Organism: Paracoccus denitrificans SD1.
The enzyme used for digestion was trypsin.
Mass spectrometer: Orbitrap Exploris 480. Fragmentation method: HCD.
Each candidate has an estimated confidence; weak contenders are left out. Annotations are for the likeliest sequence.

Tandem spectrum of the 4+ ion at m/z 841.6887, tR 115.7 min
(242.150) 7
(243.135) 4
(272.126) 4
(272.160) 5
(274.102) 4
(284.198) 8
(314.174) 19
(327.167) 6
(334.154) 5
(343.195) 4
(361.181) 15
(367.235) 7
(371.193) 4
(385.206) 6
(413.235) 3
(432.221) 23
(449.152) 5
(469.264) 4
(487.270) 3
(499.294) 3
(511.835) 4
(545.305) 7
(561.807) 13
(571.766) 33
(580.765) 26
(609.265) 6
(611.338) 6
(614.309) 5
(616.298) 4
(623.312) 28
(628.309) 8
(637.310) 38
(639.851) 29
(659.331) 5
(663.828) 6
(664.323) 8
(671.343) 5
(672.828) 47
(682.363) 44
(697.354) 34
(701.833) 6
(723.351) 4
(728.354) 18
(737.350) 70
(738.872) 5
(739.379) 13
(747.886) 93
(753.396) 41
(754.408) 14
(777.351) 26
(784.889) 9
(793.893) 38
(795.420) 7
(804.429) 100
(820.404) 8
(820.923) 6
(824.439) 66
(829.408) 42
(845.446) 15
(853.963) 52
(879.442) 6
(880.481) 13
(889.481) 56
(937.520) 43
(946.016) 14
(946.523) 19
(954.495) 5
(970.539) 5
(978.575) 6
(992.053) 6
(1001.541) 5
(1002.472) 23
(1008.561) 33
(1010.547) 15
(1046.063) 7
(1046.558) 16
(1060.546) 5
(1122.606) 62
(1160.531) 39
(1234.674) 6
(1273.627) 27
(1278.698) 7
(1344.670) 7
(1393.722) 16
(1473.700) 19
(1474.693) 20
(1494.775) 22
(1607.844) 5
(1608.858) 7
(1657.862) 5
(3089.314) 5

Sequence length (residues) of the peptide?
34 residues in total.

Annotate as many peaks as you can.
804.429: y16++; 747.886: y15++; 737.350: b15++; 824.439: y8; 1122.606: y11; 889.481: y18++; 853.963: y17++; 672.828: b14++; 682.363: y6; 937.520: y9; 829.408: b17++; 753.396: y7; 1160.531: b12; 637.310: b13++; 793.893: b16++; 697.354: y14++; 571.766: b12-H2O++; 1008.561: y10; 639.851: y13++; 1273.627: b13; 580.765: b12++; 777.351: b8; 1002.472: b10; 432.221: y4; 1494.775: y15; 1474.693: b15 13C; 1473.700: b15; 946.523: y19++ 13C; 314.174: int. LAE; 728.354: b15-H2O++; 1393.722: y14; 1046.558: y21++ 13C; 845.446: y17-NH3++; 361.181: y3; 1010.547: y20++; 754.408: y23+++; 946.016: y19++; 880.481: y18-H2O++; 561.807: y11++; 739.379: y15-NH3++; 784.889: b16-H2O++; 284.198: int. LAV; 628.309: b13-H2O++; 664.323: b14-NH3++; 820.404: b17-H2O++; 795.420: y16-H2O++; 1278.698: y13; 1344.670: b14; 545.305: y5; 1046.063: y21++; 242.150: int. GLA; 1608.858: y16 13C; 663.828: b14-H2O++; 327.167: int. PQT; 385.206: int. AELA; 609.265: b6; 611.338: y12++; 1607.844: y16; 738.872: y15-H2O++; 1001.541: y20-H2O++; 272.160: int. TGL; 371.193: int. GLAE; 274.102: int. TDG; 343.195: int. TGLA; 469.264: y9++; 272.126: int. DGV; 243.135: int. EL

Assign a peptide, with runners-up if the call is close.
AGDLDHPAPQTGLAELAVLTDGVNALAAHLAGER (near certain, 99%)

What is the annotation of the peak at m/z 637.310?
The ion at m/z 637.310 is b13++, corresponding to the first 13 residues (AGDLDHPAPQTGL), charge 2+.